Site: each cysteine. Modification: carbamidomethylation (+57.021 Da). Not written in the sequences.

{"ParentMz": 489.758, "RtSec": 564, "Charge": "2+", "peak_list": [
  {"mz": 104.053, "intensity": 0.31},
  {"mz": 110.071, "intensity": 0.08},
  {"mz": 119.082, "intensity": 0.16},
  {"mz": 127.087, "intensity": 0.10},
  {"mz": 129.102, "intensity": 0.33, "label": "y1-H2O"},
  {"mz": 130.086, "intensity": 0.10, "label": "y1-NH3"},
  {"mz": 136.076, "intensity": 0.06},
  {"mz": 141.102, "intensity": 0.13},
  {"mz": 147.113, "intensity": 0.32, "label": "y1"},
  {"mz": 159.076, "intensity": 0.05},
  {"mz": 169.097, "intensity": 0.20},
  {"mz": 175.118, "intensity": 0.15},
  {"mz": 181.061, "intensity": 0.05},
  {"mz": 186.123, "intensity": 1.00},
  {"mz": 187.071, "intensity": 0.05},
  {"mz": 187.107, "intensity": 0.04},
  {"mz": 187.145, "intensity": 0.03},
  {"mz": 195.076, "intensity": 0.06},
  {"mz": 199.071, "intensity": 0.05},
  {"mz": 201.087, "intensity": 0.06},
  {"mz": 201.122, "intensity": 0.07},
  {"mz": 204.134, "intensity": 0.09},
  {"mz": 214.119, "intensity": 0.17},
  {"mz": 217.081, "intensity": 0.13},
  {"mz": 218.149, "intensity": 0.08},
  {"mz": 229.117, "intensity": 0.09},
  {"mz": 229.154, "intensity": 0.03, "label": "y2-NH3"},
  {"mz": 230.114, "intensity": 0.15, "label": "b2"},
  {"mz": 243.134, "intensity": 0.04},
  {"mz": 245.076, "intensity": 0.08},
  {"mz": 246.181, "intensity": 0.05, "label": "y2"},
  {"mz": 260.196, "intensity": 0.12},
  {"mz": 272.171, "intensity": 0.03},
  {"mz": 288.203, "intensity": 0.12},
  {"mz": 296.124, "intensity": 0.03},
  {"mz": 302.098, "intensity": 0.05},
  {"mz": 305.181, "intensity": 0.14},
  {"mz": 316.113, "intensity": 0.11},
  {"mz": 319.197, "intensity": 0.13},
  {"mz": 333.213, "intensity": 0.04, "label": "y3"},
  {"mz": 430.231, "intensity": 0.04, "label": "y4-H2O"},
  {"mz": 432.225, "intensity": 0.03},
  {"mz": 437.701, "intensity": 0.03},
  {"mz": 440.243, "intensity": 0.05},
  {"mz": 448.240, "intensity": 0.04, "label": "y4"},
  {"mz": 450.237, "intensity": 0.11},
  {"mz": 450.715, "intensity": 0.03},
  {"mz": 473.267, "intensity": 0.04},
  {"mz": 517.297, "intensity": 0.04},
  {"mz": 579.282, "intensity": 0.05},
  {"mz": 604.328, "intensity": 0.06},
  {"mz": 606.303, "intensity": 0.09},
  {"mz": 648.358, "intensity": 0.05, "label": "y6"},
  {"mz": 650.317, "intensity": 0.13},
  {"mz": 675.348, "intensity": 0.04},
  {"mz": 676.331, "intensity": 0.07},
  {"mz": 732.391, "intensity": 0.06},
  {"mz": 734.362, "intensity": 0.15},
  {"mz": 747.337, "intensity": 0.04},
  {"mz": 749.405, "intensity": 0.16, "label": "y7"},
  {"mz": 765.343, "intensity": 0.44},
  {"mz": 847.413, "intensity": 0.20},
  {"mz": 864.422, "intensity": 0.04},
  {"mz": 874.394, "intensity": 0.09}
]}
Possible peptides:
* TQTSIDSVK, probable, 90%
Mods: none
Molecular formula: C40H71N11O17
Explained intensity: 19%
Backbone bonds with an ion: 6 of 8
Precursor neutral mass: 977.501 Da
Order taken from the database: T1-Q2, S4-I5
Likely also present: NVDAEMTAK [z=2] - b2 214.119 | y2 218.149 | y3 319.197 | y4 450.237 | y5 579.282 | y6 650.317 | y7 765.343

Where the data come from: This sample is of Arabidopsis thaliana origin. Experimental condition: material: anthers; time: flower stage 12-15; genotype: wild type; extract: anti-FLAG immunoprecipitation. The digest was prepared with trypsin. Mass spectrometer: LTQ. Fragmentation method: HCD.